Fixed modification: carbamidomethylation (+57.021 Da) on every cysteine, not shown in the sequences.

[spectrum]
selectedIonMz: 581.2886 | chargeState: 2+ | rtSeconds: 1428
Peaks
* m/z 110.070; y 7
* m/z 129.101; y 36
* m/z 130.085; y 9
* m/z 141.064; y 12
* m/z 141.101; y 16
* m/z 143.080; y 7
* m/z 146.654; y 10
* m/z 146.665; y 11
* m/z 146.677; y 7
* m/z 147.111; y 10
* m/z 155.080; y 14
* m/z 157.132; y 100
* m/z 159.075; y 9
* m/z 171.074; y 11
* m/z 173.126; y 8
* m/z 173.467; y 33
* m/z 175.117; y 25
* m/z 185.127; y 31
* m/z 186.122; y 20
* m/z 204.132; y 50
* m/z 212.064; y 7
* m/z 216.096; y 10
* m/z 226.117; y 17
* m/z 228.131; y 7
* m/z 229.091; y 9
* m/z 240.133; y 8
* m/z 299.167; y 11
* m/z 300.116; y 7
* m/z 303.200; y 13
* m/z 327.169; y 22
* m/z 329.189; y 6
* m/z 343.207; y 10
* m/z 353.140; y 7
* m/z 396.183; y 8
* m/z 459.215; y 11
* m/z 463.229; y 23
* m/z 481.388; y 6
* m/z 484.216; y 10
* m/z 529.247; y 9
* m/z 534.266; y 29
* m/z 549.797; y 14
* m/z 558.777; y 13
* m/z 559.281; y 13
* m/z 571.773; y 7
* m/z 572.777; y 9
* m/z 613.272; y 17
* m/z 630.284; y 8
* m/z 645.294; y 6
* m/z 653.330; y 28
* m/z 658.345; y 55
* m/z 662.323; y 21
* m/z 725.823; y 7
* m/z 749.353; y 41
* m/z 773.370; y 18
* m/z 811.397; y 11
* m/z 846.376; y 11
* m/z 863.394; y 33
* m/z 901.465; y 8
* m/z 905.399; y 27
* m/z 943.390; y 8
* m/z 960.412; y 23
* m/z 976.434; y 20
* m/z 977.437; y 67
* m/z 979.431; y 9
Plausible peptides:
1. ALNNSQACVGK | 0.99
Mods: only the fixed ones
Elemental formula: C46H80N16O17S
Mass error: +1.6 ppm
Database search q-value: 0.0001
Measured neutral mass: 1160.563 Da
Order not shown by the fragments: A1-L2
Ion assignments: a2 157.132; y9 977.437; y2 204.132; y7 749.353; y1-H2O 129.101; y8 863.394; b2 185.127; y5 534.266; y4 463.229; y9-NH3 960.412; y6 662.323; y2-H2O 186.122; y3 303.200; b3 299.167; y8-NH3 846.376; int(SQ) 216.096; y1 147.111; y1-NH3 130.085; int(NN) 229.091; b4-NH3 396.183; int(LN) 228.131; y6-NH3 645.294

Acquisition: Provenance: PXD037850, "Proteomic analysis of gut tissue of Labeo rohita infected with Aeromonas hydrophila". The material is from Labeo rohita. Recorded for this sample: material: intestine tissue; treatment: vehicle (PBS injection); time: 48 hours post infection. The enzyme used for digestion was trypsin. Measured on Orbitrap Fusion (HCD).